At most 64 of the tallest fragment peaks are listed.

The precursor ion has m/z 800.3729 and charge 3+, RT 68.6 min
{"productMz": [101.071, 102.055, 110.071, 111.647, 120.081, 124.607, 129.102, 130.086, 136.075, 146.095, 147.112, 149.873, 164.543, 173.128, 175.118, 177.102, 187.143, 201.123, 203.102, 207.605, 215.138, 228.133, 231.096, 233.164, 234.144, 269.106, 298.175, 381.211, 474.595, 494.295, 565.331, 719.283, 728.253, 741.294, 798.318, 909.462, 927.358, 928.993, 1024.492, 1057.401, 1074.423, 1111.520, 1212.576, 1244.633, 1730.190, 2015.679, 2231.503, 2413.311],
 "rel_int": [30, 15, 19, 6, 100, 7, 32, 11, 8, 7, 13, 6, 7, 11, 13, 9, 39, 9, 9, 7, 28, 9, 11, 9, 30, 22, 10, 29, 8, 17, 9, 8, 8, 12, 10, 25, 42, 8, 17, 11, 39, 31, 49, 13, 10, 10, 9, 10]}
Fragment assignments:
mz,ion
147.11,y1
234.14,y2
381.21,y3
494.30,y4
565.33,y5
909.46,y8
1024.49,y9
1111.52,y10
1212.58,y11
269.11,b2
741.29,b6
798.32,b7
927.36,b8
1074.42,b9
129.10,y1-H2O
130.09,y1-NH3
1057.40,b9-NH3
187.14,int IT-CO
203.10,int ET-CO
215.14,int IT
231.10,int ET
101.07,Imm-Q
102.06,Imm-E
110.07,Imm-H
120.08,Imm-F
Proposed peptide: MHETNQGEFITSDSQEALFSK, 90%
Share of listed intensity explained: 76%
Bond coverage: 14 of 20
Residues whose order the peaks leave open: M1-H2, E3-Q6, S14-E16

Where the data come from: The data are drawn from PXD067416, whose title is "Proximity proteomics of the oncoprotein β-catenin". The biological material was derived from Homo sapiens. The sample: strain: HEK293T; material: cells, streptavidin pull-down of biotinylated proteins; treatment: biotin; dose: 500 µM biotin; time: 3 h biotin labelling; medium: DMEM with 10% fetal bovine serum. Peptides were produced with trypsin as the protease. Recorded with HCD fragmentation (instrument: LTQ Orbitrap Velos).